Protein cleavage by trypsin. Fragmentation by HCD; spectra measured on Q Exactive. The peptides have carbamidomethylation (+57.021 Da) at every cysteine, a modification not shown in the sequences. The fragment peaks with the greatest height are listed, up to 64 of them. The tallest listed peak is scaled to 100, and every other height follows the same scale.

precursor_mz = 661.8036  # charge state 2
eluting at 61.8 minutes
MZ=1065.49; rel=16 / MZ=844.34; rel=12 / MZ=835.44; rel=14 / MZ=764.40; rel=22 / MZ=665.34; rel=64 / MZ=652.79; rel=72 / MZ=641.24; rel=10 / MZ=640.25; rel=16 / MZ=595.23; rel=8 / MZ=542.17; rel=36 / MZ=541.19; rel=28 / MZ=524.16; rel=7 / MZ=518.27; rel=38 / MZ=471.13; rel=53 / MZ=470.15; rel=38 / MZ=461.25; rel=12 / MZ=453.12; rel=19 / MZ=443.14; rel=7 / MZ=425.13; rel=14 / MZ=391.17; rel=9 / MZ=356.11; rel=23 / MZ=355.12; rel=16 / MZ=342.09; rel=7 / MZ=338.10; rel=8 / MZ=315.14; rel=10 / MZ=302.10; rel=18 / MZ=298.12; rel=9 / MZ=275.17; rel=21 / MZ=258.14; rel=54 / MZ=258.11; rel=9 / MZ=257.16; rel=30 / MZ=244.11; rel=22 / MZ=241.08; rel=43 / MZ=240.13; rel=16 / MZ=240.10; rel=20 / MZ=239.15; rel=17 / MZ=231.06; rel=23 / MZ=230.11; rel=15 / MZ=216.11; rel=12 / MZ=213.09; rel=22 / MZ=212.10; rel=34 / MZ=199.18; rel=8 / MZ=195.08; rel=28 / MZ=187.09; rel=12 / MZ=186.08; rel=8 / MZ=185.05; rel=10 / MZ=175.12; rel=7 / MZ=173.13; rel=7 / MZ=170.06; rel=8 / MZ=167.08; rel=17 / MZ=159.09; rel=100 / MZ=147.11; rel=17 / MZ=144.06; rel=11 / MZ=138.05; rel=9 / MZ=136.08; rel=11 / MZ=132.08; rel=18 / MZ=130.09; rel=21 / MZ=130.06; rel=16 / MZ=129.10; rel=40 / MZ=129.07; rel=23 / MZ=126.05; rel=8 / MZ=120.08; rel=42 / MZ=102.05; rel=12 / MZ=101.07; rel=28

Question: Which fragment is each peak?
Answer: 147.11 [y1+ +K], 275.17 [y2+ +Q], 461.25 [y3+ +W], 518.27 [y4+ +G], 665.34 [y5+ +F], 764.40 [y6+ +V], 835.44 [y7+ +A], 1065.49 [y9+ +DD], 258.11 [b2+ +QE], 129.10 [y1-H2O+], 130.09 [y1-NH3+], 257.16 [y2-H2O+], 258.14 [y2-NH3+], 240.10 [b2-H2O+], 241.08 [b2-NH3+], 355.12 [b3-H2O+], 356.11 [b3-NH3+], 470.15 [b4-H2O+], 471.13 [b4-NH3+], 541.19 [b5-H2O+], 542.17 [b5-NH3+], 640.25 [b6-H2O+], 641.24 [b6-NH3+], 844.34 [b8-H2O+], 101.07 [a1+], 230.11 [a2+], 652.79 [prec-H2O++], 216.11 [int. GW-CO], 231.06 [int. DD], 244.11 [int. GW], 302.10 [int. DDA], 315.14 [int. WQ], 391.17 [int. FGW], 102.05 [immonium E], 120.08 [immonium F], 159.09 [immonium W]

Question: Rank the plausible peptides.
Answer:
#1 QEDDAVFGWQK, confident

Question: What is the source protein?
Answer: Bm9249 (Bm9249, A0A0H5SI32), residues 67 to 77.

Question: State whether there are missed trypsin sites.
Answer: None.

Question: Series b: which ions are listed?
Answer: b2.